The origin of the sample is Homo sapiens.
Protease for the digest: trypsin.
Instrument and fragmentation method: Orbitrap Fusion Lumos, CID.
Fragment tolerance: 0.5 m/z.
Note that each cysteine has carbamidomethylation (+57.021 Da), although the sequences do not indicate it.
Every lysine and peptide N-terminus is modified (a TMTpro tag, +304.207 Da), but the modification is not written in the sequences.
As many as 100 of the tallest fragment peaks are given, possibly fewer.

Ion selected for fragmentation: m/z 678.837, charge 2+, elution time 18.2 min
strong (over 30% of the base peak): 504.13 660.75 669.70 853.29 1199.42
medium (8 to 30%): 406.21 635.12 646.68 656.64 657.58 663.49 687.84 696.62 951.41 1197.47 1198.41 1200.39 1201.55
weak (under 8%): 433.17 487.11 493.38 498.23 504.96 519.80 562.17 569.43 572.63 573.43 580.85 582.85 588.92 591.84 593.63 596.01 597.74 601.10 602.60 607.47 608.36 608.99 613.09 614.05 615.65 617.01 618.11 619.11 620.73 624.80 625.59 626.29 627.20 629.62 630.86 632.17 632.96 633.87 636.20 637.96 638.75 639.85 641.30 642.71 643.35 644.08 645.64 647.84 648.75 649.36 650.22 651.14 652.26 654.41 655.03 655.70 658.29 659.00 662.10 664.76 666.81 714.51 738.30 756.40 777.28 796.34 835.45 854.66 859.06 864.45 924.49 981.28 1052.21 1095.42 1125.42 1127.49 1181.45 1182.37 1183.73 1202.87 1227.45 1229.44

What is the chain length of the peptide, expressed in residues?
12 amino acid residues.

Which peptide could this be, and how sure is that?
TSSTGDAGGGSR
Confidence: high, 99%
Other possibilities: -

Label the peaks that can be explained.
433.17,y5
504.13,y6
619.11,y7
864.45,y10
951.41,y11
406.21,b1
738.30,b5
853.29,b6
924.49,b7
981.28,b8
1095.42,b10
562.17,b3-H2O
663.49,b4-H2O
669.70,prec-H2O^2
504.96,y6 13C

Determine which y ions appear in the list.
y5, y6, y7, y10 and y11.

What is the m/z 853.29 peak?
The ion at m/z 853.29 is b6, corresponding to the first 6 residues (TSSTGD), charge 1+.

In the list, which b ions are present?
b1, b5, b6, b7, b8 and b10.

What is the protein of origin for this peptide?
ADAMTS-like protein 1 (ADAMTSL1, Q8N6G6), residues 1147 to 1158.